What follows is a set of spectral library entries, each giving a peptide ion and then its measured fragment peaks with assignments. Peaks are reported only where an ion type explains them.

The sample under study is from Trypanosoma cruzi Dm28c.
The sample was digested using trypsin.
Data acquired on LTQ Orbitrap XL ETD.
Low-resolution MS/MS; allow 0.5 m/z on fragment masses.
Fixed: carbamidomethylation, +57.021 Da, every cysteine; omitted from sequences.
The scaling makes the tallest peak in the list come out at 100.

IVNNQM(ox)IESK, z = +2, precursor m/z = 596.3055
185.09 17 a2
213.10 14 b2
234.07 21 y2
327.20 8 b3
345.09 15 y3-H2O
363.12 20 y3
476.27 21 y4
477.24 7 y4+i
490.24 68 y8(2+)
551.27 19 b5-H2O
552.27 23 b5-NH3
623.22 26 y5
624.33 8 y5+i
699.16 7 b6-NH3
716.41 8 b6
751.25 16 y6
812.31 11 b7-NH3
829.41 10 b7
865.30 25 y7
941.39 9 b8-NH3
958.45 7 b8
962.37 17 y8-NH3
963.41 9 y8-NH3+i
979.35 100 y8
980.37 39 y8+i
Conf.: 0.99

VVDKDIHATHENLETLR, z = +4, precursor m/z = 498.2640
288.20 14 y2
389.11 26 y3
424.20 11 b4-H2O
440.96 45 y11(3+)
454.07 32 b12(3+)
506.35 11 y8(2+)
518.34 32 y4
557.26 59 b5
558.40 21 b5+i
592.21 54 y10(2+)
598.16 100 y15(3+)
631.06 44 y5 or y16(3+)
680.49 18 b12(2+)
Conf.: 0.99

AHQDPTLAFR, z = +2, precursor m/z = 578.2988
209.00 49 b2
319.17 12 b3-H2O
337.16 22 b3
393.17 15 y3
452.19 35 b4
542.54 50 y9(2+)
549.20 20 b5
687.33 15 y6-NH3
704.39 100 y6
705.36 30 y6+i
819.40 52 y7
820.45 16 y7+i
947.42 90 y8
948.42 42 y8+i
Conf.: 0.99